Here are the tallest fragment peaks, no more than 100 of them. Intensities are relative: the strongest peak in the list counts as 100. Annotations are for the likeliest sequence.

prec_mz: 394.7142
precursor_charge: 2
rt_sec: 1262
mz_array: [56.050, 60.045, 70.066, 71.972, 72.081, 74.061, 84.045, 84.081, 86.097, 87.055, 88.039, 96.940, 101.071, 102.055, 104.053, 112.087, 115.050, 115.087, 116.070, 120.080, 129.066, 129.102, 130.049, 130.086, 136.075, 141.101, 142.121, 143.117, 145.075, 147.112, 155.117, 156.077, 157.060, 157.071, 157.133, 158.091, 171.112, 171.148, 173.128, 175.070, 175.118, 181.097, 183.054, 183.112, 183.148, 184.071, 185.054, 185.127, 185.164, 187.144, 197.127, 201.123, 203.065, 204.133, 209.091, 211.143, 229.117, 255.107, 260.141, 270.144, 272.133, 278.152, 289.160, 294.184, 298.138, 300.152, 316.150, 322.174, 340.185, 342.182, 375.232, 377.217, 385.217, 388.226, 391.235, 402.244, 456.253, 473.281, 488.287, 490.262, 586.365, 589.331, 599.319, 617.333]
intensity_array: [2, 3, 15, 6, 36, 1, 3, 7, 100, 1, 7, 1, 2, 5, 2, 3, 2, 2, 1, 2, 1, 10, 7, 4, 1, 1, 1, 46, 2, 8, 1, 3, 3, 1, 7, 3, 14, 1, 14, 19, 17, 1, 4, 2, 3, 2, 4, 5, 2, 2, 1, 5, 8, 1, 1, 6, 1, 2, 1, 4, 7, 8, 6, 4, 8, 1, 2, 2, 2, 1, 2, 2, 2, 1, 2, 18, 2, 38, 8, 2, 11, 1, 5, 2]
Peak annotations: 60.045 is imm. S | 86.097 is imm. L/I | 87.055 is imm. N | 88.039 is a1 | 112.087 is imm. R-NH3 | 157.133 is int. LA-CO | 158.091 is y1-NH3 | 173.128 is int. SL-CO | 175.070 is a2 | 175.118 is y1 | 183.112 is int. SL-H2O | 185.054 is b2-H2O | 185.127 is int. LA | 201.123 is int. SL | 203.065 is b2 | 272.133 is y2-NH3 | 289.160 is y2 | 298.138 is b3-H2O | 316.150 is b3 | 385.217 is y3-NH3 | 402.244 is y3 | 456.253 is y4-NH3 | 473.281 is y4 | 586.365 is y5
What it could be:
  DSLALNR | 99%
Calculated mass: 787.4188 Da; Matched intensity: 52%; Protein match: HEAT repeat domain-containing protein (NITMOv2_1090, A0A0K2G975); Position in protein: 273-279; Organism: Nitrospira moscoviensis; Observed mass: 787.414 Da; Order not shown by the fragments: D1-S2

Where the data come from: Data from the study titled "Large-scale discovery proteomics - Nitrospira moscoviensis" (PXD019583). organism=Nitrospira moscoviensis. Deep discovery proteomics of the nitrite-oxidizing bacterium Nitrospira moscoviensis grown on nitrite in a membrane bioreactor, to confirm expression of a genome-scale metabolic model. A soluble/whole-cell protein digest was split into 8 high pH reversed-phase fractions, and a membrane protein fraction was digested with five protease schemes; each was injected in duplicate. Sample conditions: run type: fraction series; strain: M-1; genome: NZ_CP011801.1; material: cells; medium: NOB mineral salts medium with nitrite; setting: membrane bioreactor, steady state; extract: soluble protein fraction, high pH reversed-phase fractionated; fraction: high pH fraction 2. Protease for the digest: trypsin. Mass spectrometer: Q Exactive.